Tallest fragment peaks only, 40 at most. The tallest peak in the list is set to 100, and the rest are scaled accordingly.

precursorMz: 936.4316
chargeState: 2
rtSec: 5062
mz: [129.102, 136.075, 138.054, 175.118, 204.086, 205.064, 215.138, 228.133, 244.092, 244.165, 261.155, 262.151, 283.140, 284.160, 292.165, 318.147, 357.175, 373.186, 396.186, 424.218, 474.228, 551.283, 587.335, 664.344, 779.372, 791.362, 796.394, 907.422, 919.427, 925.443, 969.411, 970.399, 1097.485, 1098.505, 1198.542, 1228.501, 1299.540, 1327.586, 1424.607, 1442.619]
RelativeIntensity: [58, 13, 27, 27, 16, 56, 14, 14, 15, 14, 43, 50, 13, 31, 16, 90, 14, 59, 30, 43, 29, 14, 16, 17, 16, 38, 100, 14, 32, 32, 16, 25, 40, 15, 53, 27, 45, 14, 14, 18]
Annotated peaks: 261.155: y2, 424.218: y3, 796.394: y6, 925.443: y7, 1097.485: y9, 1198.542: y10, 1327.586: y11, 205.064: b2, 318.147: b3, 779.372: y6-NH3, 907.422: y7-H2O, 1424.607: y12-NH3, 228.133: internal LN, 244.092: internal NE, 292.165: internal YK, 357.175: internal LNE, 373.186: internal PFQ, 664.344: internal PFQYK, 136.075: imm(Y)
Best match: TCLLNETGDEPFQYKN
Confidence: 0.99
Mods: none | Calculated monoisotopic mass: 1870.8407 Da | Error: +4.2 ppm | Cleavages seen: 9 of 15 | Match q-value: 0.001 | From protein: Glutamine synthetase (GLUL, P15104) | Measured neutral mass: 1870.849 Da

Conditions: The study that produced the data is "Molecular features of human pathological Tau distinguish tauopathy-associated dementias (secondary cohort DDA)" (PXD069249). Taxonomy: Homo sapiens. Conditions of this sample: material: brain tissue, Brodmann area 39; extract: sarkosyl-insoluble fraction; clinical group: progressive supranuclear palsy. Cleaved with trypsin. Peptides were fragmented with HCD and the spectra were recorded on Q Exactive HF.